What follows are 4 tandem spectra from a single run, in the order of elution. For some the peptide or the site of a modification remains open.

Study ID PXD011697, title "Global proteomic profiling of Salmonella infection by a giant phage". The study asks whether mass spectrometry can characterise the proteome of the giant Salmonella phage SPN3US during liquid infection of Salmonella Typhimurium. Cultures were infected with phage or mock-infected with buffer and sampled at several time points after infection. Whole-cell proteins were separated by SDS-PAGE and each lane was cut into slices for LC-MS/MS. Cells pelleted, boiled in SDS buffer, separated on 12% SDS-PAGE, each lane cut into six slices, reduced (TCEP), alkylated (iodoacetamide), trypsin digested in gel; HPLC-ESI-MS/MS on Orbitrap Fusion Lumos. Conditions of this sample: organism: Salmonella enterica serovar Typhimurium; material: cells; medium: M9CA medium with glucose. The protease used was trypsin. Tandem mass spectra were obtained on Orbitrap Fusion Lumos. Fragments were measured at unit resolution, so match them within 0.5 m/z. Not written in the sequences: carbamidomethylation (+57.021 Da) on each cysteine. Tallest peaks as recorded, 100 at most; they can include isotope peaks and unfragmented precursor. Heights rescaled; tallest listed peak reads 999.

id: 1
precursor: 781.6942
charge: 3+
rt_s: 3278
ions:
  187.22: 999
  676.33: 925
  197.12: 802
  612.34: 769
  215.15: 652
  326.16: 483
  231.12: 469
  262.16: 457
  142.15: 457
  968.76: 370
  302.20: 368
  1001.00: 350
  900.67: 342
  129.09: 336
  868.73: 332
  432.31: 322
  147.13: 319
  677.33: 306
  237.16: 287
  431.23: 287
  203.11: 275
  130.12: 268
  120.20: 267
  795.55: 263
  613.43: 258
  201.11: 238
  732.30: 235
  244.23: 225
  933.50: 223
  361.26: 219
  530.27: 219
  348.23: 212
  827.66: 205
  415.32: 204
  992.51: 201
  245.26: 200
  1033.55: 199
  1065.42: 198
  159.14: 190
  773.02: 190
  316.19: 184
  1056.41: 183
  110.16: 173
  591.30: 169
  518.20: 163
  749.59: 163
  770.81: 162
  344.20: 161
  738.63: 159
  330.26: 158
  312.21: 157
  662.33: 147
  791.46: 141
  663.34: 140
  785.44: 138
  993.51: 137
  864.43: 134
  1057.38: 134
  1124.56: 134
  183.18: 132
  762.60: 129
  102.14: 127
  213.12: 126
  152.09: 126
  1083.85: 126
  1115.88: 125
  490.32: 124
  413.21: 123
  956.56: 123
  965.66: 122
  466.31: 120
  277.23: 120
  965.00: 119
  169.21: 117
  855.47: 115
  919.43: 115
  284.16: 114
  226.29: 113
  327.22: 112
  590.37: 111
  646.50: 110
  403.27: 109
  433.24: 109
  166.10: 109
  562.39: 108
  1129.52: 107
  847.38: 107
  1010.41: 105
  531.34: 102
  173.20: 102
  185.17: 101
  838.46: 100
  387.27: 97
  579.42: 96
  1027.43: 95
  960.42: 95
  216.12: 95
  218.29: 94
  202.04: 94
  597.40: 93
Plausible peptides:
* ITEAEFLW[Dioxidation]QHHQDPM[Oxidation]AVDK (likely, 75%)
Observed mass: 2342.061 Da
Ion assignments: 110.16 (immonium H) | 120.20 (immonium F) | 129.09 (y_1-H2O) | 147.13 (y_1) | 187.22 (a_2) | 197.12 (b_2-H2O) | 215.15 (b_2) | 262.16 (y_2) | 316.19 (a_3) | 326.16 (b_3-H2O) | 344.20 (b_3) | 361.26 (y_3) | 432.31 (y_4) | 433.24 (y_4 13C) | 579.42 (y_5) | 597.40 (y_10++) | 676.33 (y_6) | 677.33 (y_6 13C) | 770.81 (y_12++) | 791.46 (y_7) | 900.67 (y_14++) | 919.43 (y_8) | 965.00 (y_15++) | 1056.41 (y_9) | 1057.38 (y_9 13C)

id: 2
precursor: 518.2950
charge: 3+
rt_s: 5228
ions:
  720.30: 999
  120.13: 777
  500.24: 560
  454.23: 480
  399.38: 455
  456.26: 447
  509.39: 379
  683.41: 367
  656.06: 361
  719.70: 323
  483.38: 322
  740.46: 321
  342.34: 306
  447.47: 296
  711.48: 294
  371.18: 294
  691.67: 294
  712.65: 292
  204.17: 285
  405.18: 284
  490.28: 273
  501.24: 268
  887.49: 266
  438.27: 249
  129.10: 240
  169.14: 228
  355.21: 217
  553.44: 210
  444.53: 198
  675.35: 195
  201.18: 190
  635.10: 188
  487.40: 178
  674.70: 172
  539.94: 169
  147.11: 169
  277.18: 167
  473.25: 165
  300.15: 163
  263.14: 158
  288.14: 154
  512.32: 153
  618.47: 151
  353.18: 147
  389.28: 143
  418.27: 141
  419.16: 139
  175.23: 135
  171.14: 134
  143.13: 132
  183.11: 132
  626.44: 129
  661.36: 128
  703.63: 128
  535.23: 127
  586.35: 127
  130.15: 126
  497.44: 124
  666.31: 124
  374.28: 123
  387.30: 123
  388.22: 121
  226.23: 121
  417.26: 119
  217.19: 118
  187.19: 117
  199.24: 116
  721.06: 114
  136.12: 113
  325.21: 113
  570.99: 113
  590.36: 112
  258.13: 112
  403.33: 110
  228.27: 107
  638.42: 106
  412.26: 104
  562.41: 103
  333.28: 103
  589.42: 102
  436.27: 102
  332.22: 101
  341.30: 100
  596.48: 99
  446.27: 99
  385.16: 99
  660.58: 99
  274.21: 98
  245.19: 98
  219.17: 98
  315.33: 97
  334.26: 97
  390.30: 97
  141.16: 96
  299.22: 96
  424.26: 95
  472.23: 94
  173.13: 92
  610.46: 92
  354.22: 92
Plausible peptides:
* [Delta:H(2)C(2)]-AAGETPLFGPVLNIK (probable, 90%)
Modified residues: an acetaldehyde adduct on the N-terminus
Bonds covered: 11 of 14
Observed mass: 1551.863 Da
Order not shown by the fragments: A1-A2, P6-L7, N13-I14
Ion assignments: 120.13 (immonium F) | 147.11 (y_1) | 169.14 (b_2) | 226.23 (b_3) | 342.34 (y_6++) | 355.21 (b_4) | 374.28 (y_3) | 444.53 (y_8++) | 456.26 (b_5) | 487.40 (y_4) | 586.35 (y_5) | 590.36 (b_12++) | 666.31 (b_7) | 683.41 (y_6) | 740.46 (y_7) | 887.49 (y_8)

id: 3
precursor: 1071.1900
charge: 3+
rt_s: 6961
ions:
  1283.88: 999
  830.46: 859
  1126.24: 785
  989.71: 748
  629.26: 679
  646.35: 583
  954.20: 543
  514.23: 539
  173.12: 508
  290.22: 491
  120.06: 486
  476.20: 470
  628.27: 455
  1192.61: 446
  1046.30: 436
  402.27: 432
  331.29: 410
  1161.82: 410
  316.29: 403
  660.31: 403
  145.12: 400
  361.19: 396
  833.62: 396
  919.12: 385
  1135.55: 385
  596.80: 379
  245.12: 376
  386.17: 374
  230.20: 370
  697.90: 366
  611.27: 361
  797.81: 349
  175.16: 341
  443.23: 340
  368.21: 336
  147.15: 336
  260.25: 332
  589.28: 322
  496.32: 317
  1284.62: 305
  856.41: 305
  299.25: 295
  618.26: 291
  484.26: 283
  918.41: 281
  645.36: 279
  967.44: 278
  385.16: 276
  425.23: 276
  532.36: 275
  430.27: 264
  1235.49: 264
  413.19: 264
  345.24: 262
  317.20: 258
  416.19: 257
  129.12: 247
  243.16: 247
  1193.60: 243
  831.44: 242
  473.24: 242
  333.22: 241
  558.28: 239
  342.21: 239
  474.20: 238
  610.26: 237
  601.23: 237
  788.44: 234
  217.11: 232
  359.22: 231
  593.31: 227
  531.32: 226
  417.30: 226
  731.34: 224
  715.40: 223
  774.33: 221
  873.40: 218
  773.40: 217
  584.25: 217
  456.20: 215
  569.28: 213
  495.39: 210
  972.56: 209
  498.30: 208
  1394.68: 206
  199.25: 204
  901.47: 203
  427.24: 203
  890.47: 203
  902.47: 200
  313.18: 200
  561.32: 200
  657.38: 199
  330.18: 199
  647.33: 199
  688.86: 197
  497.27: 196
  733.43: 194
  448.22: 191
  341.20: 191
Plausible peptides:
* TAGSSGANPFACIAAGIASLW[Oxidation]GPAHGGANEAALK (probable, 90%)
Modified residues: oxidation on W21
Formula: C139H215N41O45S
Bonds covered: 24 of 33
Observed mass: 3210.548 Da
Order not shown by the fragments: T1-A2, S4-A7, G16-I17, A18-L20, P23-A24, G27-A28
Ion assignments: 120.06 (immonium F) | 129.12 (y_1-H2O) | 145.12 (a_2) | 147.15 (y_1) | 173.12 (b_2) | 230.20 (b_3) | 243.16 (y_2-NH3) | 260.25 (y_2) | 299.25 (b_4-H2O) | 331.29 (y_3) | 386.17 (b_5-H2O) | 402.27 (y_4) | 443.23 (b_6-H2O) | 484.26 (y_10++) | 531.32 (y_5) | 532.36 (b_7) | 596.80 (y_13++) | 629.26 (b_8-NH3) | 645.36 (y_6) | 646.35 (b_8) | 647.33 (b_8 13C) | 660.31 (y_21+++) | 697.90 (y_22+++ or y_14++) | 715.40 (a_9) | 773.40 (y_8) | 830.46 (y_9) | 831.44 (y_9 13C) | 833.62 (y_17++) | 856.41 (y_26+++) | 873.40 (b_10-NH3) | 918.41 (y_19++) | 954.20 (y_20++) | 967.44 (y_10) | 989.71 (y_21++) | 1046.30 (y_22++) | 1126.24 (y_23++) | 1135.55 (y_12) | 1161.82 (y_24++) | 1192.61 (y_13) | 1193.60 (y_13 13C) | 1235.49 (y_25++) | 1283.88 (y_26++) | 1394.68 (y_14)

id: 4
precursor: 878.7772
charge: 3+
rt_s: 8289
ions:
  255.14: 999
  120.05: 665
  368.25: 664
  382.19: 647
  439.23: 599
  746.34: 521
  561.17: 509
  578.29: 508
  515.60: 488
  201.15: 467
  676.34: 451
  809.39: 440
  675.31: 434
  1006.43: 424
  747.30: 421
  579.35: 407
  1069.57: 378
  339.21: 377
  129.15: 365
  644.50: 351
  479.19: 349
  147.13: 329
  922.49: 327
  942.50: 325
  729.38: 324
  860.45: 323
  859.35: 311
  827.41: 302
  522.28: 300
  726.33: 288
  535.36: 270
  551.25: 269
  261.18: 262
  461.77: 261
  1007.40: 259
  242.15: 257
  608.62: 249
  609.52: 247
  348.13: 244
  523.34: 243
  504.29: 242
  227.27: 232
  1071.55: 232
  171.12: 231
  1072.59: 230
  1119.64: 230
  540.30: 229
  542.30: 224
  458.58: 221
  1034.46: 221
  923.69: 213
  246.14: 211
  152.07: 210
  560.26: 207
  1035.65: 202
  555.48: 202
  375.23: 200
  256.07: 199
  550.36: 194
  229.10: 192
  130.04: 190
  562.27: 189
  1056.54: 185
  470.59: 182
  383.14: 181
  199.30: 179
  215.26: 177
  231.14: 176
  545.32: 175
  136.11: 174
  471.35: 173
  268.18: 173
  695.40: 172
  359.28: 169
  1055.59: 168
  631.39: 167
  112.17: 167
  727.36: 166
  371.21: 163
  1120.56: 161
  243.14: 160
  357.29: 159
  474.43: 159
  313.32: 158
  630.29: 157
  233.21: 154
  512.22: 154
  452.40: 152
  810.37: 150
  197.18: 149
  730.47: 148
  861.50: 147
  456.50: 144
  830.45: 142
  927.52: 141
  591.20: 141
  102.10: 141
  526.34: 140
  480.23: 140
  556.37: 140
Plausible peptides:
* [Delta:H(2)C(2)]-LDIATGETIEFAEVLM[Oxidation]IANGEEVK (probable, 85%)
Modified residues: an acetaldehyde adduct on the N-terminus and oxidation on M16
Bonds covered: 18 of 23
Observed mass: 2633.310 Da
Order not shown by the fragments: L1-D2, G6-E7, I9-E10, F11-A12, E13-V14
Ion assignments: 112.17 (a_1) | 120.05 (immonium F) | 129.15 (y_1-H2O) | 147.13 (y_1) | 229.10 (y_2-NH3) | 246.14 (y_2) | 255.14 (b_2) | 368.25 (b_3) | 375.23 (y_3) | 439.23 (b_4) | 504.29 (y_4) | 522.28 (b_5-H2O) | 540.30 (b_5) | 561.17 (y_5) | 562.27 (y_5 13C) | 644.50 (b_12++) | 675.31 (y_6) | 726.33 (b_7) | 727.36 (b_7 13C) | 746.34 (y_7) | 809.39 (b_8-H2O) | 810.37 (b_8-H2O 13C) | 827.41 (b_8) | 859.35 (y_8) | 922.49 (b_9-H2O) | 1006.43 (y_9) | 1007.40 (y_9 13C) | 1069.57 (b_10) | 1119.64 (y_10) | 1120.56 (y_10 13C)